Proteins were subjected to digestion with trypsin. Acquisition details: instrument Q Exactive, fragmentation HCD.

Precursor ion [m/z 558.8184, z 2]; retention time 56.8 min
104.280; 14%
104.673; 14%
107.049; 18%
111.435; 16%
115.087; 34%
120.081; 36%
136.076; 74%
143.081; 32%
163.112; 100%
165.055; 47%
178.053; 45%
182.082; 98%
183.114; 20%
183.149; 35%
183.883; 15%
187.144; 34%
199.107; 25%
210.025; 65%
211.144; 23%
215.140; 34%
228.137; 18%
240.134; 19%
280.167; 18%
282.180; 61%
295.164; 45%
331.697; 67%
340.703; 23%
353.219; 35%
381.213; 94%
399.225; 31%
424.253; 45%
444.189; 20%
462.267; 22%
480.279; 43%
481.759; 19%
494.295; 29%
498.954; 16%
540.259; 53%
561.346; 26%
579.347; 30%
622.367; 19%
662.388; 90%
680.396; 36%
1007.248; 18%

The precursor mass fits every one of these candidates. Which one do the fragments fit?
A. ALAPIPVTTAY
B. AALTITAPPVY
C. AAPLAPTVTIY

AAPLAPTVTIY, listed as C. Ion matches (b and y): 2 for A, 2 for B and 7 for C.

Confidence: 0.99
Assigned peaks: y1 +Y (182.082); y2 +I (295.164); b2 +AA (143.081); b3 +P (240.134); b4 +L (353.219); b5 +A (424.253); b7 +PT (622.367); a2 (115.087); internal APL (282.180); internal PTVT (399.225); internal PLAPT (480.279); internal PLAPTV (579.347); immonium Y (136.076)